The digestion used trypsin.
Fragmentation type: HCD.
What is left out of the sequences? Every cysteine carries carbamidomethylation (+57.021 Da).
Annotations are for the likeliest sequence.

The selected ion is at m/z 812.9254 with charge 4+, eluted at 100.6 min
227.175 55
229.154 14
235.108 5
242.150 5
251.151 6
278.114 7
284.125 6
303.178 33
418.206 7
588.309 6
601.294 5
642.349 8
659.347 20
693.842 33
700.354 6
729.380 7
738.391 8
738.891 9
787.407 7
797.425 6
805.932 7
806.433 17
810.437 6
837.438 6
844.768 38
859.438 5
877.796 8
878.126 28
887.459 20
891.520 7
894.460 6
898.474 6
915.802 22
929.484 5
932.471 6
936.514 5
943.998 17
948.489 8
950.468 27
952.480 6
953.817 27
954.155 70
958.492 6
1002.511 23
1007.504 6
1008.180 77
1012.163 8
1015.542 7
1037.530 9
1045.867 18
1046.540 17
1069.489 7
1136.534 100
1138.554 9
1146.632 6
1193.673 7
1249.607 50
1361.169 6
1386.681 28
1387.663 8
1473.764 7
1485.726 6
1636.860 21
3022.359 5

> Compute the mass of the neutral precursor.
Take the m/z, subtract 1.00728, multiply what remains by 4, and you get 3247.672 Da.

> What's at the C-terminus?
R = arginine.

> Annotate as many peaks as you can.
1136.534 = y11, 1008.180 = y28+++, 954.155 = y27+++ isotope, 227.175 = b2, 1249.607 = y12, 844.768 = y24+++, 303.178 = y3, 693.842 = y13++, 1386.681 = y13, 950.468 = y9, 953.817 = y27+++, 915.802 = y26+++, 659.347 = y7, 1045.867 = y29+++, 877.796 = y25+++, 278.114 = int. YN, 418.206 = y4, 1473.764 = b27++, 787.407 = y8, 588.309 = y6, 700.354 = b6-NH3, 251.151 = int. HL, 1485.726 = y14, 932.471 = y9-H2O, 929.484 = y18++, 601.294 = b5-NH3, 242.150 = int. AAV

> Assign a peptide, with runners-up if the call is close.
LLYNNVSNFGRLASTLVHLGEYQAAVDGAR
Confidence: high, 99%

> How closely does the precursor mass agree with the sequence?
Theoretical m/z 812.9257; mass error -0.4 ppm.

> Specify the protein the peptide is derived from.
Clathrin heavy chain 1 (CLTC, Q00610), residues 1216 to 1245.

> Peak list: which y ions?
y3, y4, y6, y7, y8, y9, y11, y12, y13, y14, y18, y24, y25, y26, y27, y28 and y29.